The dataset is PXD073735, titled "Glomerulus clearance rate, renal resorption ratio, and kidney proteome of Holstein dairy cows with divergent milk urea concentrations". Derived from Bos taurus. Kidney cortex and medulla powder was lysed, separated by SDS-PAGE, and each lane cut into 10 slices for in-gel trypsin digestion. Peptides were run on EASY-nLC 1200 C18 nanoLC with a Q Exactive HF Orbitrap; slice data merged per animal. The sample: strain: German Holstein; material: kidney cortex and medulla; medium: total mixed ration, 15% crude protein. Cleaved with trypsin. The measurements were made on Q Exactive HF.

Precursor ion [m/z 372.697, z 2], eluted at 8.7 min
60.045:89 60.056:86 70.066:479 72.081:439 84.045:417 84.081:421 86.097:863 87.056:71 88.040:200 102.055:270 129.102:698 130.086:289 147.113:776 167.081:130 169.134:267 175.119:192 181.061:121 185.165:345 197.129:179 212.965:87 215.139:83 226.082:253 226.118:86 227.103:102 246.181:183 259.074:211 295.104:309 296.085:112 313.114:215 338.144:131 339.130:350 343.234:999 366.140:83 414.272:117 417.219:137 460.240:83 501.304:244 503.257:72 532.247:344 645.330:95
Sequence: ENSAPVK [almost certain, 99%]
Modified residues: none
Explained intensity: 60%
Cleavages seen: 5 of 6
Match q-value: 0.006
Source protein: Peripheral plasma membrane protein CASK (CASK, A0AAA9TVT5)
Protein positions: 153-159
Protein's organism: Bos taurus
Precursor neutral mass: 743.379 Da
Order not fixed by the main ion series: E1-N2
Fragment ions: {"60.045": "imm S", "70.066": "imm P", "72.081": "imm V", "84.045": "imm E-H2O", "84.081": "imm K-NH3", "87.056": "imm N", "102.055": "a1", "129.102": "y1-H2O", "130.086": "y1-NH3", "147.113": "y1", "169.134": "int PV-CO", "197.129": "int PV", "226.082": "b2-H2O", "246.181": "y2", "313.114": "b3-H2O", "343.234": "y3", "414.272": "y4", "501.304": "y5"}